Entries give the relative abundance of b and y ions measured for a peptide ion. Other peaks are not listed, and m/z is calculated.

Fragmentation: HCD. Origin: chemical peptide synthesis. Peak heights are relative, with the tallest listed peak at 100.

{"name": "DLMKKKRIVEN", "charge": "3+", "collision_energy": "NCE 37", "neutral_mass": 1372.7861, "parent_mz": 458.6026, "mzs": [133.061, 229.118, 262.103, 360.159, 443.777, 450.776, 507.318, 507.825, 556.852, 573.345, 616.349, 621.374, 629.887, 630.357, 758.452, 886.547, 900.545, 1013.629, 1014.642], "intensities": [100, 52, 3, 2, 9, 17, 48, 37, 25, 36, 3, 29, 3, 9, 15, 21, 2, 9, 9], "label": ["y1", "b2", "y2", "b3", "y7++", "b7++", "b8++", "y8++", "b9++", "y9++", "b5", "b10++", "y10++", "y5", "y6", "y7", "b7", "b8", "y8"]}

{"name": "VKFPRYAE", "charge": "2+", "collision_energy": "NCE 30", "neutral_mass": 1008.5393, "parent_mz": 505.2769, "mzs": [148.060, 228.171, 375.239, 391.695, 431.750, 455.743, 538.262, 635.315, 782.383, 862.493, 910.478], "intensities": [7, 21, 12, 3, 1, 20, 3, 61, 100, 1, 5], "label": ["y1", "b2", "b3", "y6++", "b7++", "y7++", "y4", "y5", "y6", "b7", "y7"]}

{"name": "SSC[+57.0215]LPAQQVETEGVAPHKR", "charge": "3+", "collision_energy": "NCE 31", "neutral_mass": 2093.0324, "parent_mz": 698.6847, "mzs": [175.071, 175.119, 269.166, 303.214, 335.102, 382.730, 448.186, 497.775, 537.326, 608.363, 611.831, 675.860, 707.431, 739.889, 764.453, 775.408, 823.934, 880.476, 893.495, 960.491, 994.543, 1123.585, 1222.654, 1350.712], "intensities": [4, 5, 1, 2, 18, 1, 3, 1, 15, 10, 2, 3, 2, 5, 9, 8, 100, 12, 4, 4, 8, 13, 7, 4], "label": ["b2", "y1", "y4++", "y2", "b3", "y7++", "b4", "y9++", "y4", "y5", "y11++", "y12++", "y6", "y13++", "y7", "y14++", "y15++", "y16++", "y8", "y17++", "y9", "y10", "y11", "y12"]}

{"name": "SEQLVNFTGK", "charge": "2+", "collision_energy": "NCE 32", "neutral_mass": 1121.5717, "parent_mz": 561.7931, "mzs": [147.113, 204.134, 217.082, 305.182, 333.184, 345.140, 452.250, 453.756, 458.225, 557.293, 566.293, 665.362, 778.446, 906.504], "intensities": [6, 24, 67, 37, 3, 55, 30, 3, 18, 5, 79, 100, 79, 46], "label": ["y1", "y2", "b2", "y3", "y6++", "b3", "y4", "y8++", "b4", "b5", "y5", "y6", "y7", "y8"]}

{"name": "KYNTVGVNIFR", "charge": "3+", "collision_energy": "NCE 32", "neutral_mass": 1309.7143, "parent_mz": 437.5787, "mzs": [136.074, 175.119, 292.166, 322.187, 406.208, 435.271, 507.256, 549.314, 606.325, 648.383, 663.346, 705.404, 762.414, 804.473, 876.457], "intensities": [5, 28, 3, 47, 9, 31, 39, 100, 5, 5, 29, 95, 6, 1, 3], "label": ["Y immonium", "y1", "b2", "y2", "b3", "y3", "b4", "y4", "b5", "y5", "b6", "y6", "b7", "y7", "b8"]}

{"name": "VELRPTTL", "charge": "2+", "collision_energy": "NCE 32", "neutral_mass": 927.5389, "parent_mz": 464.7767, "mzs": [132.102, 233.150, 298.182, 431.250, 498.303, 595.356, 696.404, 797.452], "intensities": [25, 32, 5, 3, 100, 2, 35, 17], "label": ["y1", "y2", "b5++", "y4", "b4", "b5", "b6", "b7"]}

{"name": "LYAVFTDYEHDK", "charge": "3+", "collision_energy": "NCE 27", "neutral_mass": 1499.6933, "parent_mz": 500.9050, "mzs": [147.113, 262.140, 277.155, 346.156, 348.192, 399.199, 403.669, 447.260, 454.193, 527.727, 528.241, 577.262, 594.329, 612.780, 691.305, 694.312, 806.332, 907.379, 1054.448, 1153.516, 1224.553], "intensities": [4, 10, 50, 7, 20, 17, 4, 4, 13, 100, 56, 39, 2, 80, 26, 32, 42, 75, 90, 12, 2], "label": ["y1", "y2", "b2", "y5++", "b3", "y3", "y6++", "b4", "y7++", "y8++", "y4", "y9++", "b5", "y10++", "y5", "y11++", "y6", "y7", "y8", "y9", "y10"]}

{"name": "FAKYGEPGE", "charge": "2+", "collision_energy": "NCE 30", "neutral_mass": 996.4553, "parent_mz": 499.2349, "mzs": [148.060, 205.082, 219.113, 302.135, 347.208, 397.198, 425.708, 510.271, 567.293, 651.262, 696.335, 779.357, 850.394], "intensities": [20, 9, 13, 100, 4, 6, 4, 8, 7, 3, 40, 29, 23], "label": ["y1", "y2", "b2", "y3", "b3", "b7++", "b8++", "b4", "b5", "y6", "b6", "y7", "y8"]}

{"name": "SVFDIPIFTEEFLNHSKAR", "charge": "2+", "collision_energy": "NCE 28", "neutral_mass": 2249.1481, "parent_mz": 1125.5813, "mzs": [175.119, 187.108, 246.156, 334.176, 449.203, 461.283, 562.287, 598.342, 712.385, 825.469, 844.941, 901.483, 972.537, 1032.531, 1101.580, 1230.623, 1331.670, 1478.739, 1688.875], "intensities": [9, 26, 6, 6, 74, 9, 23, 9, 9, 6, 100, 31, 6, 11, 9, 9, 11, 9, 29], "label": ["y1", "b2", "y2", "b3", "b4", "y4", "b5", "y5", "y6", "y7", "y14++", "y15++", "y8", "y17++", "y9", "y10", "y11", "y12", "y14"]}

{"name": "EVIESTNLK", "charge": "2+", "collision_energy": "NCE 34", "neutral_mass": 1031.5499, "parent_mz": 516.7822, "mzs": [147.113, 229.118, 260.197, 374.240, 475.287, 562.320, 691.362, 804.446, 903.515], "intensities": [86, 24, 21, 14, 19, 73, 100, 57, 8], "label": ["y1", "b2", "y2", "y3", "y4", "y5", "y6", "y7", "y8"]}

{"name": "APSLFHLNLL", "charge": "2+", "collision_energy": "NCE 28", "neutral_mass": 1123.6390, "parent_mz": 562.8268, "mzs": [132.102, 169.097, 245.186, 256.129, 359.229, 369.213, 383.716, 440.737, 472.313, 497.279, 516.282, 527.308, 609.372, 653.341, 756.440, 766.425, 869.524, 880.468, 956.556, 993.552, 1053.609], "intensities": [20, 30, 27, 10, 4, 5, 2, 57, 3, 33, 2, 100, 12, 10, 18, 13, 11, 43, 55, 22, 7], "label": ["y1", "b2", "y2", "b3", "y3", "b4", "b7++", "b8++", "y4", "b9++", "b5", "y9++", "y5", "b6", "y6", "b7", "y7", "b8", "y8", "b9", "y9"]}

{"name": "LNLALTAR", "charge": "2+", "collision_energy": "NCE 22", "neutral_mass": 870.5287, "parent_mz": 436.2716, "mzs": [175.119, 228.134, 246.156, 322.708, 341.218, 347.204, 379.730, 412.255, 460.288, 525.340, 531.325, 644.409, 758.452], "intensities": [2, 94, 4, 5, 28, 29, 5, 11, 85, 2, 95, 100, 27], "label": ["y1", "b2", "y2", "y6++", "b3", "y3", "y7++", "b4", "y4", "b5", "y5", "y6", "y7"]}

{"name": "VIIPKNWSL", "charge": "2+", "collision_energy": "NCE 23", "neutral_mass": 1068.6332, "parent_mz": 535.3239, "mzs": [132.102, 213.160, 219.134, 326.244, 372.706, 429.248, 469.777, 647.351, 744.404, 851.514, 857.488, 938.546, 970.572], "intensities": [4, 67, 3, 21, 6, 24, 2, 1, 100, 4, 43, 3, 1], "label": ["y1", "b2", "y2", "b3", "y6++", "y7++", "b8++", "y5", "y6", "b7", "y7", "b8", "y8"]}

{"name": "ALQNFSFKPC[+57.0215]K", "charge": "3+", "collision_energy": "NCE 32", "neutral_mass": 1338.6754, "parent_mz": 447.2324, "mzs": [147.113, 185.128, 307.143, 313.187, 340.183, 383.699, 404.196, 427.230, 457.234, 514.255, 532.291, 578.284, 597.292, 661.330, 679.360, 766.392, 913.460, 1027.503], "intensities": [8, 17, 15, 4, 9, 9, 100, 4, 9, 9, 19, 7, 2, 2, 13, 29, 12, 5], "label": ["y1", "b2", "y2", "b3", "y5++", "y6++", "y3", "b4", "y7++", "y8++", "y4", "y9++", "b10++", "b6", "y5", "y6", "y7", "y8"]}